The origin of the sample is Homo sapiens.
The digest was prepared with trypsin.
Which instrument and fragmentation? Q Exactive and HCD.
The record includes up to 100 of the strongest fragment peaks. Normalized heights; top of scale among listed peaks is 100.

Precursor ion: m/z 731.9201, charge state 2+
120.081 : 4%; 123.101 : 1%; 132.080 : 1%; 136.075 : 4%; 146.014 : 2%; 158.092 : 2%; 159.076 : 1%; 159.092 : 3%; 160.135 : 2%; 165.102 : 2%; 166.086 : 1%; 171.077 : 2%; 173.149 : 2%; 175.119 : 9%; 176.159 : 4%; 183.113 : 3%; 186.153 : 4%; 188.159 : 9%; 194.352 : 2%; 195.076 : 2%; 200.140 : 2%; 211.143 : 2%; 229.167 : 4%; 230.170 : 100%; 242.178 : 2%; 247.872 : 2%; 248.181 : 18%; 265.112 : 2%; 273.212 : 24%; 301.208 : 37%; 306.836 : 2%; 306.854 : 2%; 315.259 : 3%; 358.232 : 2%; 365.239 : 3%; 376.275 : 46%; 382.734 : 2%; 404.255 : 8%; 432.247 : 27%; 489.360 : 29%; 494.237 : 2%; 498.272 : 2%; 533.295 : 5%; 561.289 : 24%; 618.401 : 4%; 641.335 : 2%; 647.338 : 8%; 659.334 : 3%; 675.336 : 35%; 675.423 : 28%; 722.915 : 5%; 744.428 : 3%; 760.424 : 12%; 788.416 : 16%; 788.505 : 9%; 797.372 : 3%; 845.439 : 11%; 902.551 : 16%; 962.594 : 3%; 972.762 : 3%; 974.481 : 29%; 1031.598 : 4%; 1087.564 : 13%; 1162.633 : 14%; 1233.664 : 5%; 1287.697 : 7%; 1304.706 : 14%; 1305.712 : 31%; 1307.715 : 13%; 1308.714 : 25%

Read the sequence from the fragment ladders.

A precursor at m/z 731.9201 with charge 2+ means a neutral mass of 1461.826 Da.

From the C-terminus, the y series, with water plus one proton (19.018) as its origin:
y1 376.275: +357.257 = K(+229.16)
y2 489.360: +113.085 = L/I
y3 618.401: +129.041 = E
y4 675.423: +57.022 = G
y5 788.505: +113.082 = L/I
y6 902.551: +114.046 = N
y7 1031.598: +129.047 = E
y8 1162.633: +131.035 = M
What is left from the last y ion to MH+: 300.20 = A with the terminal +229.16

b series | from N-terminus | start H+ (1.007):
b1 301.208: +300.201 = A with the terminal +229.16
b2 432.247: +131.039 = M
b3 561.289: +129.042 = E
b4 675.336: +114.047 = N
b5 788.416: +113.080 = L/I
b6 845.439: +57.023 = G
b7 974.481: +129.042 = E
b8 1087.564: +113.083 = L/I
End of the b ladder to MH+ - H2O: 357.26 = K(+229.16)

Peptide matched to the spectrum: (tmt)-AMENIGELK(tmt), computed mass 1461.827 Da. The ladders do not distinguish L from I.

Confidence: firm, 99%
Fragment ions: 230.170 cleaved tag | 376.275 y1+ | 301.208 b1+ | 675.336 b4+ | 489.360 y2+ | 974.481 b7+ | 675.423 y4+ | 432.247 b2+ | 561.289 b3+ | 273.212 a1+ | 788.416 b5+ | 902.551 y6+ | 1162.633 y8+ | 1087.564 b8+ | 760.424 a5+ | 845.439 b6+ | 788.505 y5+ | 647.338 a4+ | 404.255 a2+ | 722.915 precursor-H2O++ | 533.295 a3+ | 618.401 y3+ | 1031.598 y7+